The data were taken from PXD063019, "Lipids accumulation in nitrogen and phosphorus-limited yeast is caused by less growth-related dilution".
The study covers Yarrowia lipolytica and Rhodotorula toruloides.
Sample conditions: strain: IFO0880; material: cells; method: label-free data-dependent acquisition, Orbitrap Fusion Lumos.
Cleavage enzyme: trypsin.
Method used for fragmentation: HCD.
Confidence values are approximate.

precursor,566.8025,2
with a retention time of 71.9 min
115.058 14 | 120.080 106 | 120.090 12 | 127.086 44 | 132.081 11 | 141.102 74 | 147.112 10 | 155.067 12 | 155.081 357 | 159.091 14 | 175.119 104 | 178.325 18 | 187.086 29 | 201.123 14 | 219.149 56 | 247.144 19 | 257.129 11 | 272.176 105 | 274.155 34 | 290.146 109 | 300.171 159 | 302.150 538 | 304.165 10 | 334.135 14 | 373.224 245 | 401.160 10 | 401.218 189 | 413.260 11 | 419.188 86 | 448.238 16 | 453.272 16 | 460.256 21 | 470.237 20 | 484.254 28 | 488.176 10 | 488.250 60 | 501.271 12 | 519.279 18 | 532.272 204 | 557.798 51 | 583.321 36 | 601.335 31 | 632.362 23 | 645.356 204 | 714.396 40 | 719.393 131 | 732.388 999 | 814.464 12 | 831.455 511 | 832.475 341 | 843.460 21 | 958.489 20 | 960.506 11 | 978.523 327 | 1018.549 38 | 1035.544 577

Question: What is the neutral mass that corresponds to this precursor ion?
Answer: Subtract 1.00728 from the m/z and multiply the result by 2: 1131.590 Da.

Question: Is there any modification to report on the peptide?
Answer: No.

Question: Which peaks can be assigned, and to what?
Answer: y1 +R (175.119), y2 +D (290.146), y3 +E (419.188), y4 +L (532.272), y5 +L (645.356), y6 +S (732.388), y7 +V (831.455), y8 +F (978.523), y9 +G (1035.544), b2 +PG (155.081), b3 +F (302.150), b4 +V (401.218), b5 +S (488.250), b6 +L (601.335), b8 +LE (843.460), b9 +D (958.489), y8-H2O (960.506), b5-H2O (470.237), b6-H2O (583.321), a2 (127.086), a3 (274.155), a4 (373.224), a5 (460.256), p-H2O(2+) (557.798), internal-SL (201.123), internal-FV-CO (219.149), internal-FV (247.144), internal-GFV (304.165), imm F (120.080)

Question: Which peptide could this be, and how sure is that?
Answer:
#1 PGFVSLLEDR: 99%

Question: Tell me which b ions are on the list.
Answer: b2, b3, b4, b5, b6, b8 and b9.